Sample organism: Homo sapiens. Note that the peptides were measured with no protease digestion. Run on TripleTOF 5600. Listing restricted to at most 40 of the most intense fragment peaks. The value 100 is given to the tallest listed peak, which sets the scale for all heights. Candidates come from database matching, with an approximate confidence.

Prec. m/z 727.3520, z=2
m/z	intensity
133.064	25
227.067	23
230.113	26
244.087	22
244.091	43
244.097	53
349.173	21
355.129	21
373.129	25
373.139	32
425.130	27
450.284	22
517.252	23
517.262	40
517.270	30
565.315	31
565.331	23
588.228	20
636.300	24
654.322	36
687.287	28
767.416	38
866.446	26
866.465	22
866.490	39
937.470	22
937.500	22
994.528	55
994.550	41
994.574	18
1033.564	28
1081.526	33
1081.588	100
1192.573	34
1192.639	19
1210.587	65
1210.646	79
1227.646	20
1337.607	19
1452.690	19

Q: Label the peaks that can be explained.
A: {"b2-17": 227.07, "y2-18": 230.11, "b2": 244.09, "y3": 349.17, "b3-18": 355.13, "b3": 373.14, "y5": 517.26, "b6": 588.23, "y6-18": 636.30, "y6": 654.32, "b7": 687.29, "y7": 767.42, "y8": 866.47, "b9": 937.47, "y9": 937.50, "y10": 994.53, "y11": 1081.59, "y12-18": 1192.57, "y12": 1210.59}

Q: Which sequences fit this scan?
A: DQESGAVIHPATQT
Reliability: high, 99%

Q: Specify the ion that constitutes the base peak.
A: m/z 1081.588 corresponds to y11, i.e. the last 11 residues (SGAVIHPATQT), charge 1+.

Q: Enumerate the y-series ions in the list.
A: y3, y5, y6, y7, y8, y9, y10, y11 and y12.

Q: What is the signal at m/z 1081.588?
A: m/z 1081.588 is due to y11, that is, the last 11 residues (SGAVIHPATQT), charge 1+.